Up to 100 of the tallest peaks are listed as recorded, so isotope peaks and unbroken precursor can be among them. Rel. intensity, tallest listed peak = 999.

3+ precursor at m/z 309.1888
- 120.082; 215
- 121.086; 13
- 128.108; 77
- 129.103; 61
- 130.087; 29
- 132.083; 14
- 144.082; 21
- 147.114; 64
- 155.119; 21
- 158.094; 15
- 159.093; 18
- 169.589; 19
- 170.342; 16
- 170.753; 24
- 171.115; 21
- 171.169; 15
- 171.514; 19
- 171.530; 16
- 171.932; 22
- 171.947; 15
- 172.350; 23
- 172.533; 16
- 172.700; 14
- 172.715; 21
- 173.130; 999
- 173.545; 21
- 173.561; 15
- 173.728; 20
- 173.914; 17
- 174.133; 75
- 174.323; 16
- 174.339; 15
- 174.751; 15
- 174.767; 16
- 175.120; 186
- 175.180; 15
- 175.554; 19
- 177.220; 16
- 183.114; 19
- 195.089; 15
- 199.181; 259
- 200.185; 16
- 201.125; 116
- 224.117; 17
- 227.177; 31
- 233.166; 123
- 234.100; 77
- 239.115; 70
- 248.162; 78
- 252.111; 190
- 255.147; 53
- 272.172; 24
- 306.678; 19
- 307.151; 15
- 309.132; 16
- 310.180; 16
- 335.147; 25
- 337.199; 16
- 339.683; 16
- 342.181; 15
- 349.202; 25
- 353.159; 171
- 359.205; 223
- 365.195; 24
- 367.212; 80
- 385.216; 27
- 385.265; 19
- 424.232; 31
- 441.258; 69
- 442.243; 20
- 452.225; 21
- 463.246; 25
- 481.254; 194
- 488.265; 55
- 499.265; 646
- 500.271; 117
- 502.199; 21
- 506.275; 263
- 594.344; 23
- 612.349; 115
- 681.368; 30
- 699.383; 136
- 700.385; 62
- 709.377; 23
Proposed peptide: LLSIGGHTK
Assignment confidence: very strong, 99%
Alternative assignments: none
Chemical formula: C41H72N12O12; Error: +5.7 ppm; Intensity explained: 41%
Fragment matches:
m/z 129.10: y(1)-H2O
m/z 130.09: y(1)-NH3
m/z 147.11: y(1)
m/z 199.18: a(2)
m/z 200.19: a(2) iso1
m/z 227.18: b(2)
m/z 248.16: y(2)
m/z 252.11: int(GGH)
m/z 306.68: y(6)^2
m/z 353.16: int(GGHT)
m/z 365.20: int(IGGH)
m/z 367.21: y(3)-H2O
m/z 424.23: y(4)-H2O
m/z 442.24: y(4)
m/z 481.25: y(5)-H2O
m/z 499.27: y(5)
m/z 500.27: y(5) iso1
m/z 594.34: y(6)-H2O
m/z 612.35: y(6)
m/z 681.37: y(7)-H2O
m/z 699.38: y(7)
m/z 700.39: y(7) iso1

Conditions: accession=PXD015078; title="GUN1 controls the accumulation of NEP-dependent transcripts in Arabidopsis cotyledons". Biological source: Arabidopsis thaliana. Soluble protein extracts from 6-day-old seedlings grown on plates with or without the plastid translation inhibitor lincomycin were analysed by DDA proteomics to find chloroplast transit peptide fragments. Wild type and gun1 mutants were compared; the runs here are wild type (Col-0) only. Sample conditions: strain: Col-0; genotype: wild type; material: seedlings (cotyledons); treatment: lincomycin; time: 6 days after sowing; extract: soluble protein fraction. Cleaved with trypsin. Measured on Q Exactive.